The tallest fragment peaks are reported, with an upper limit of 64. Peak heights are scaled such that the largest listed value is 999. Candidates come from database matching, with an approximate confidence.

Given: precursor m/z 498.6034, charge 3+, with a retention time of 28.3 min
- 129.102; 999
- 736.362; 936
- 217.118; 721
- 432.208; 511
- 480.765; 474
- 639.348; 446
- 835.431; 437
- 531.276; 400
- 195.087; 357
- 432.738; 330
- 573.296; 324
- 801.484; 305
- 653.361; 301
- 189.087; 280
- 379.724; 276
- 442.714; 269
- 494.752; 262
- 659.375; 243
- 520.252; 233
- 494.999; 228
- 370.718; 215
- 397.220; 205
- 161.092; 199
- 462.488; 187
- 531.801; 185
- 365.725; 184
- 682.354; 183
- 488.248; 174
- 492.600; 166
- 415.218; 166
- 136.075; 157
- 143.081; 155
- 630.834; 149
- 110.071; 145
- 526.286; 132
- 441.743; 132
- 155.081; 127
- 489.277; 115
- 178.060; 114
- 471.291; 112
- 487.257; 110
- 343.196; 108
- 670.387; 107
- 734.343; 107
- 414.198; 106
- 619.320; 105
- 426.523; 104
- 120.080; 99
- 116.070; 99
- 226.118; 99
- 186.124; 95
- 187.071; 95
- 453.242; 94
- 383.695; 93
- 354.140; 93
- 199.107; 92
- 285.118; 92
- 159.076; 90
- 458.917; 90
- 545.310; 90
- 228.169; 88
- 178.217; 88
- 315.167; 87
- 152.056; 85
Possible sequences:
1. STKDVKVYGKGNPT (confidence 0.99)
PTMs: none
Elemental formula: C65H108N18O22
Error: -0.1 ppm
Explained intensity: 52%
Bond coverage: 7 of 13
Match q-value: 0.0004
Protein match: Carbamoyl-phosphate synthase [ammonia], mitochondrial (CPS1, P31327)
Location: 205-218
Neutral mass: 1492.788 Da
Fragment assignments: 136.075 (immonium Y), 161.092 (a2), 186.124 (int(GK)), 189.087 (b2), 199.107 (y2-H2O), 217.118 (y2), 228.169 (int(VK)), 343.196 (int(KDV)), 370.718 (b7-H2O++), 379.724 (b7++), 397.220 (int(KGNP)), 414.198 (b4-H2O), 432.208 (b4), 471.291 (int(KDVK)), 480.765 (b9-H2O++), 492.600 (precursor-H2O+++), 531.276 (b5), 531.801 (y10++), 573.296 (y6), 630.834 (b12-NH3++), 639.348 (b12++), 653.361 (y12++), 659.375 (b6), 736.362 (y7), 835.431 (y8)

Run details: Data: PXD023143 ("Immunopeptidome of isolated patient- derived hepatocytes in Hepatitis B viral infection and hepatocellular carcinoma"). Species: Homo sapiens. Sample conditions: extract: HLA-I bound peptides (immunoprecipitation). The peptides went into the measurement without being digested by a protease. MS/MS on Orbitrap Fusion Lumos, fragmentation by HCD.